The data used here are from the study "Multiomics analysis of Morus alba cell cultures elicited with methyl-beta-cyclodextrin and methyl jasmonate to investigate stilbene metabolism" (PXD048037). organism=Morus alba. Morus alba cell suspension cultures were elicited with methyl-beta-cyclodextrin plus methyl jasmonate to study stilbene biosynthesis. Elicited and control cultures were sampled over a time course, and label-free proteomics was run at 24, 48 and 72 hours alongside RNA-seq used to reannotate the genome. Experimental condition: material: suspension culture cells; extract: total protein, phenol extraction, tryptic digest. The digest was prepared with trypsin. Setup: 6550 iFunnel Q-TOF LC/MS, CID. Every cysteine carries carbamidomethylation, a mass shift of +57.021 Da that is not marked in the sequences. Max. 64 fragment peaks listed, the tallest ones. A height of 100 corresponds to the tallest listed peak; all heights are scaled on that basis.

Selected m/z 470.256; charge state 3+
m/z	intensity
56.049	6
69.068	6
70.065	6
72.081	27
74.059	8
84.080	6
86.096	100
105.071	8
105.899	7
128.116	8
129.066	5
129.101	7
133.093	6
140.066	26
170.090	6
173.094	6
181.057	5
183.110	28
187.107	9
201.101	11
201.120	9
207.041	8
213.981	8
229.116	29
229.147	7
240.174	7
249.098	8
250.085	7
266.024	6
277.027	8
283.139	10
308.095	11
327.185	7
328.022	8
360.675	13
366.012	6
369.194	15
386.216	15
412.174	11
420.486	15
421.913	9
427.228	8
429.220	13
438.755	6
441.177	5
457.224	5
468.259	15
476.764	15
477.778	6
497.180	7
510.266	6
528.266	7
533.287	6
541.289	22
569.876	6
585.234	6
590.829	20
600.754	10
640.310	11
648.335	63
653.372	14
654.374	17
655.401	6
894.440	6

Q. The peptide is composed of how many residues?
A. The peptide is 13 residues long.

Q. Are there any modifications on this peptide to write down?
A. None to report.

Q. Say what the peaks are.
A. 386.22 (y3 +PNR) | 653.37 (y6 +PAV) | 327.19 (y6^2) | 476.76 (y9^2 +NGK) | 541.29 (y10^2 +E) | 590.83 (y11^2 +V) | 648.34 (y12^2 +D) | 229.12 (b2 +ID) | 457.22 (b4 +VE) | 427.23 (b8^2) | 369.19 (y3-NH3) | 468.26 (y4-NH3) | 201.12 (a2) | 70.07 (imm(P)) | 72.08 (imm(V)) | 84.08 (imm(K-NH3)) | 86.10 (imm(L/I))

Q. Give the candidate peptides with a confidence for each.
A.
* IDVENGKPAVPNR, probability 99%

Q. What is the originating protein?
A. Phenylalanine ammonia-lyase (PAL1, A0A0M4KXK5), residues 645 to 657 (not unique: other genes encoding it, 2).

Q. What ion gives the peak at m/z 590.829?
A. m/z 590.829 represents y11^2, namely the last 11 residues (VENGKPAVPNR), charge 2+.

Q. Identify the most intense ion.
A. The ion at m/z 86.096 is imm(L/I), corresponding to the immonium ion of leucine or isoleucine.

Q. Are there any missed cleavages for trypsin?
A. There are none.